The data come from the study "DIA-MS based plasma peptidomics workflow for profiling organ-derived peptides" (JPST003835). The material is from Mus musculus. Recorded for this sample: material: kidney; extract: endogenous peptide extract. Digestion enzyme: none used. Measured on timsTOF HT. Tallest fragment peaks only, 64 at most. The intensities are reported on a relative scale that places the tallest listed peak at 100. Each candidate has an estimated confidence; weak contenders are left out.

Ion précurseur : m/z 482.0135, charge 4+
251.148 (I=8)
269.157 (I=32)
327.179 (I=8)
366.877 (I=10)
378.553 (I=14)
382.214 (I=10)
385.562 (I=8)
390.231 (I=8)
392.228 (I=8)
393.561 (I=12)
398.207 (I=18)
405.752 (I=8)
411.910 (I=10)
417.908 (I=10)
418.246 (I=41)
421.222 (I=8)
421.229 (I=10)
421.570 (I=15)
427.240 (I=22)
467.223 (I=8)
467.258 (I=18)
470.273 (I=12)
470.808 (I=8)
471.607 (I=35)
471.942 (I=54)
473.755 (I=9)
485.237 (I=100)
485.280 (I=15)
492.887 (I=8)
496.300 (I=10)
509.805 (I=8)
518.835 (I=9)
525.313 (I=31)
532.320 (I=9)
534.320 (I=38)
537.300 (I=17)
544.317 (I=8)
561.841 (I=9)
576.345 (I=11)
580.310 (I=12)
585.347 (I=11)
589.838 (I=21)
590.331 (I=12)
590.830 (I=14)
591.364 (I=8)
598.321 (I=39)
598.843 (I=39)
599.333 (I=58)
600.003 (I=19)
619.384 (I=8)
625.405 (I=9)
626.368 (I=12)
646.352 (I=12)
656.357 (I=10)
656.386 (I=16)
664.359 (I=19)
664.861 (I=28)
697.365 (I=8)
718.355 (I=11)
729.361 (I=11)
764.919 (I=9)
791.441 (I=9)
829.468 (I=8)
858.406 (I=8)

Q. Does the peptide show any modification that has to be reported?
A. Yes - acetylation on the N-terminus.

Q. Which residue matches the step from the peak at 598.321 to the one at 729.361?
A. Gap of 131.040 observed, consistent with residue mass 131.040 for methionine (M).

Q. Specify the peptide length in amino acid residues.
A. The peptide has 16 residues.

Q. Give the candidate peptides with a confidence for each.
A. (+42.01)-SSVKRNPKKEMISELH (near certain)

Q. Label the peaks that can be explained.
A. y3 (398.207) | y4 (485.237) | y5 (598.321) | y6 (729.361) | y7 (858.406) | y13^3 (537.300) | y15^3 (599.333) | b8^2 (470.273) | b9^2 (534.320) | b10^2 (598.843) | b11^2 (664.359) | y2-H2O (251.148) | y4-H2O (467.223) | y5-H2O (580.310) | b6-NH3 (697.365) | b9-H2O^2 (525.313) | b10-H2O^2 (589.838) | b10-NH3^2 (590.331) | internal KRNP (496.300) | b10-NH3^2 iso1 (590.830) | b11^2 iso1 (664.861)

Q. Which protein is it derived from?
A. NAD-capped RNA hydrolase NUDT12 (Nudt12, Q9DCN1), residues 2 to 17.